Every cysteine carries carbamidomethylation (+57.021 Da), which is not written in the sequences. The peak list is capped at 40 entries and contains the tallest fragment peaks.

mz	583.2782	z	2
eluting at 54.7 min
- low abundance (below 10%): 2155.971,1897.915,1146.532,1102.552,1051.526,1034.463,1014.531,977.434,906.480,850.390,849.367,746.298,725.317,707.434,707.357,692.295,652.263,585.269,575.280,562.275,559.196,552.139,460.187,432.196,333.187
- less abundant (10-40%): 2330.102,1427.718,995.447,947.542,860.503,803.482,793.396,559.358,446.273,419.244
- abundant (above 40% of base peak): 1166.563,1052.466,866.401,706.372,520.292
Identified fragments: y3 (419.244), y4 (520.292), y5 (706.372), y6 (866.401), y7 (995.447), y8 (1052.466), b4 (460.187), y7-H2O (977.434), y8-H2O (1034.463)
Assignment: LGECWTMLR
ID confidence: very high, 99%
Lower-ranked matches: none
Modified residues: only the fixed ones
Precursor mass error: -0.1 ppm
Share of listed intensity explained: 54%
Bond coverage: 6 of 8
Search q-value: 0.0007
Observed mass: 1164.542 Da

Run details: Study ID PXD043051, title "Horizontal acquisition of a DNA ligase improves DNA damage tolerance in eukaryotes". Source organism: Adineta vaga. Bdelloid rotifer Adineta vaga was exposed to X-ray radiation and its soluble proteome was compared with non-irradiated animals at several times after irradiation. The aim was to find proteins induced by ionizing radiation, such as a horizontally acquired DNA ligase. Sample details: material: whole animal soluble protein extract. The peptides result from digestion with trypsin. The instrument in this experiment was timsTOF Pro.